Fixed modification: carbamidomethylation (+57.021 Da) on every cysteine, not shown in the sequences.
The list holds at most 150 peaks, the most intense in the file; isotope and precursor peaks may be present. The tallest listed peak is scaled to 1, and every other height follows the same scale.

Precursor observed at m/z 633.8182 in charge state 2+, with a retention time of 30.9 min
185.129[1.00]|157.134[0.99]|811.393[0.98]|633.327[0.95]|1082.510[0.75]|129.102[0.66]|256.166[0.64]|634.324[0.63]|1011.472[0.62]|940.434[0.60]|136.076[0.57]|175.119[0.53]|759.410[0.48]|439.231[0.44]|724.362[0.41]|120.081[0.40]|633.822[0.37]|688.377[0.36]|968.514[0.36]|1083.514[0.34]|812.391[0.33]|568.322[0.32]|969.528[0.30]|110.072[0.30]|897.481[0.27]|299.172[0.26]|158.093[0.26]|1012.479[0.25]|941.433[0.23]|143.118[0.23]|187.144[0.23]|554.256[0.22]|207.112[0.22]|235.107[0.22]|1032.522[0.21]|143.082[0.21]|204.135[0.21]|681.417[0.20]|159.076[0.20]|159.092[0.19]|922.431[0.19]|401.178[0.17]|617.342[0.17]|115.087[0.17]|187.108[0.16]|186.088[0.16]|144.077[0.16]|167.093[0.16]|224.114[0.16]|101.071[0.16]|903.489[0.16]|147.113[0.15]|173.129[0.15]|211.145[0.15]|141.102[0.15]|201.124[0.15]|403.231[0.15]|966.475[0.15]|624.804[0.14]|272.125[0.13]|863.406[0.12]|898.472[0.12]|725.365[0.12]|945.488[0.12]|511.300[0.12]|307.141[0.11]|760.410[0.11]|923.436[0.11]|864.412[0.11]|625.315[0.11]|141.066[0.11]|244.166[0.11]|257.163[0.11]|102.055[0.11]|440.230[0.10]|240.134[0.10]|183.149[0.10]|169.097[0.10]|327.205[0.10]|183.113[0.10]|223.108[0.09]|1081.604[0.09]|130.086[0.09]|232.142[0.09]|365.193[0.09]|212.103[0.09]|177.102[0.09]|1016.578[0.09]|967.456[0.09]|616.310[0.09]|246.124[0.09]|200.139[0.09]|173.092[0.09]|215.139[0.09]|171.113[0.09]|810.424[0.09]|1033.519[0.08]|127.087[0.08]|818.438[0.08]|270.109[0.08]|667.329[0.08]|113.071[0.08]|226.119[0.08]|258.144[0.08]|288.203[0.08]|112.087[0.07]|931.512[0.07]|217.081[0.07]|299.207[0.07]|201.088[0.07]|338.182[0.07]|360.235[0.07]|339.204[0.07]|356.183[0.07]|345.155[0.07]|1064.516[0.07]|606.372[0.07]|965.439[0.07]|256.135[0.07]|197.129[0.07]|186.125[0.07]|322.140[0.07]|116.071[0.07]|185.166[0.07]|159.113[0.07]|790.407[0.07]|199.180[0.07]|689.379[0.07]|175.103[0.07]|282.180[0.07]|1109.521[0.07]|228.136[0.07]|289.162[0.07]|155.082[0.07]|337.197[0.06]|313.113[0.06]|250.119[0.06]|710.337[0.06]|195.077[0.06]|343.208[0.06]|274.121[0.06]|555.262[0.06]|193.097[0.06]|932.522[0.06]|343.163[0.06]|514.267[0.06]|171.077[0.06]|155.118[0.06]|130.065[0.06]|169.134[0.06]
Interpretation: ALAAESGLDTYR (almost certain)
Modified residues: none; Monoisotopic mass: 1265.6252 Da; Intensity explained: 43%; Bonds covered: 9 of 11; From protein: Alpha-N-acetylglucosaminidase (NAGLU, F6V812); Protein positions: 55-66; Taxon: Equus caballus
Peak labels:
175.119: y1
338.182: y2
439.231: y3
554.256: y4
724.362: y6
811.393: y7
940.434: y8
1011.472: y9
1082.510: y10
185.129: b2
256.166: b3
327.205: b4
158.093: y1-NH3
922.431: y8-H2O
157.134: a2
299.207: a4
633.822: p^2
115.087: internal AA-CO
143.082: internal AA
143.118: internal GL-CO
171.113: internal GL
173.092: internal AE-CO
201.088: internal AE
217.081: internal ES
240.134: internal SGL-H2O
258.144: internal SGL
272.125: internal AAE
102.055: Imm-E
112.087: Imm-R-NH3
136.076: Imm-Y
440.230: y3 M+1
555.262: y4 M+1
725.365: y6 M+1
812.391: y7 M+1
923.436: y8-H2O M+1
941.433: y8 M+1
1012.479: y9 M+1
1083.514: y10 M+1

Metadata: The sample was taken from Equus caballus. Conditions of this sample: material: embryo (conceptus). The protein sample was treated with trypsin for digestion. The instrument was Q Exactive HF, and the fragmentation method was HCD.